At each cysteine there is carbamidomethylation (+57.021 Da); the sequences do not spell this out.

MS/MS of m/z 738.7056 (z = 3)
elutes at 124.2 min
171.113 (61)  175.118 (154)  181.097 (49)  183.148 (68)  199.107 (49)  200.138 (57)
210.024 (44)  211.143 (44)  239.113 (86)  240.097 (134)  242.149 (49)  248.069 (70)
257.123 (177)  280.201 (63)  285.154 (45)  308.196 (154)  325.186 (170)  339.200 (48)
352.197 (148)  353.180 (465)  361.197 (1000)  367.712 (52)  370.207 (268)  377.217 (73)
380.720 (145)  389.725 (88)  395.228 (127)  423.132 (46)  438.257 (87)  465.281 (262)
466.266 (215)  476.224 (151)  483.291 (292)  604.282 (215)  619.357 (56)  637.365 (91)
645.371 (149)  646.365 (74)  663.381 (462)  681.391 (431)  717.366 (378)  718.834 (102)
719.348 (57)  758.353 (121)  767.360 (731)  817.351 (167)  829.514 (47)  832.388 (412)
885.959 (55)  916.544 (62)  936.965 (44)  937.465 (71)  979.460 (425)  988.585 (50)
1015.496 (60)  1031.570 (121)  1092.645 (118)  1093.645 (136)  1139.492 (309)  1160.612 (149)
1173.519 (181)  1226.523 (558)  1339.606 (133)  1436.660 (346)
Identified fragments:
y1	175.118
y2	361.197
y3	476.224
y4	604.282
y5	717.366
y6	832.388
y7	979.460
y8	1139.492
y9	1226.523
y10	1339.606
y11	1436.660
y11^2+	718.834
y12^2+	767.360
b2	257.123
b3	370.207
b4	483.291
b6	681.391
b9	988.585
y12-H2O^2+	758.353
b2-H2O	239.113
b2-NH3	240.097
b3-H2O	352.197
b3-NH3	353.180
b4-H2O	465.281
b4-NH3	466.266
b6-H2O	663.381
internal PT-CO	171.113
internal PT-H2O	181.097
internal LP-CO	183.148
internal PT	199.107
internal LP	211.143
internal QI	242.149
internal SC	248.069
internal PPL	308.196
internal PPLS	395.228
internal CFD	423.132
What it could be:
  QQILPTPPLSCFDLQDWR: secure, 99%
Chemical formula: C100H152N26O29S
Calculated monoisotopic mass: 2213.0939 Da
Precursor error: +0.5 ppm
Share of listed intensity explained: 78%
Source protein: Pyochelin synthetase PchE (pchE, G3XCV2)
Location: 168-185
Species: Pseudomonas aeruginosa
Precursor neutral mass: 2213.095 Da
Stretches of unproven order: P5-T6

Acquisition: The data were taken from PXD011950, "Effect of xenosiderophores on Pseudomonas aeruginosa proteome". Derived from Pseudomonas aeruginosa PAO1. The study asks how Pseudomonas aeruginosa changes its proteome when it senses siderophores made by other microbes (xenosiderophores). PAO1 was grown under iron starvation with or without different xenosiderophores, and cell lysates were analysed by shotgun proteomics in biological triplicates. Recorded for this sample: strain: PAO1; material: cell lysate; medium: iron-starvation medium. Peptides were generated by digestion with trypsin. Spectra were acquired on Q Exactive.